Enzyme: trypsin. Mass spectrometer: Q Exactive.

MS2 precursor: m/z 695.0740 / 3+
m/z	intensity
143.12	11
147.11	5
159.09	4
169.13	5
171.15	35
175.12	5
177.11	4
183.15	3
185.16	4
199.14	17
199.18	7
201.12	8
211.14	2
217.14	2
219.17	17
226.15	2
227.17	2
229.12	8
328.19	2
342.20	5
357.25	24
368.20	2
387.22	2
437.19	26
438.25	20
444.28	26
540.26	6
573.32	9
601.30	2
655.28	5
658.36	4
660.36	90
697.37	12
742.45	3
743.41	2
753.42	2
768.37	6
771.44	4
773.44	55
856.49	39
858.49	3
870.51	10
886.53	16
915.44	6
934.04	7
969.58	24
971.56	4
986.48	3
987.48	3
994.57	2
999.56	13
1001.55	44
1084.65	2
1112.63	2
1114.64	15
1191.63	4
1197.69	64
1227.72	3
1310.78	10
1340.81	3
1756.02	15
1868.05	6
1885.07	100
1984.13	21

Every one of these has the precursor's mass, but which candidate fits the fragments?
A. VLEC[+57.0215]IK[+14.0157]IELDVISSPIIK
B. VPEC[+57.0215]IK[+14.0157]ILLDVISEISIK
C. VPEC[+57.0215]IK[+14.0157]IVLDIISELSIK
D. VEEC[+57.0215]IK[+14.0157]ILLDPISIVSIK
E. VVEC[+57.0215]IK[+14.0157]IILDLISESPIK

E fits best.

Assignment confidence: fairly confident, 90%
Explained peaks:
m/z 147.11: y1+ +K
m/z 357.25: y3+ +PI
m/z 444.28: y4+ +S
m/z 573.32: y5+ +E
m/z 660.36: y6+ +S
m/z 773.44: y7+ +I
m/z 387.22: y7++
m/z 886.53: y8+ +L
m/z 1001.55: y9+ +D
m/z 1114.64: y10+ +L
m/z 1227.72: y11+ +I
m/z 1340.81: y12+ +I
m/z 1756.02: y15+ +C[+57.0215]IK[+14.0157]
m/z 1885.07: y16+ +E
m/z 1984.13: y17+ +V
m/z 199.14: b2+ +VV
m/z 328.19: b3+ +E
m/z 601.30: b5+ +C[+57.0215]I
m/z 743.41: b6+ +K[+14.0157]
m/z 856.49: b7+ +I
m/z 969.58: b8+ +I
m/z 1197.69: b10+ +LD
m/z 1310.78: b11+ +L
m/z 1868.05: y16-NH3+
m/z 934.04: y16-H2O++
m/z 171.15: a2+
m/z 183.15: int(PI-CO)
m/z 199.18: int(II-CO)
m/z 201.12: int(IS)
m/z 211.14: int(PI)
m/z 227.17: int(II)
m/z 229.12: int(VE)
m/z 342.20: int(ILD)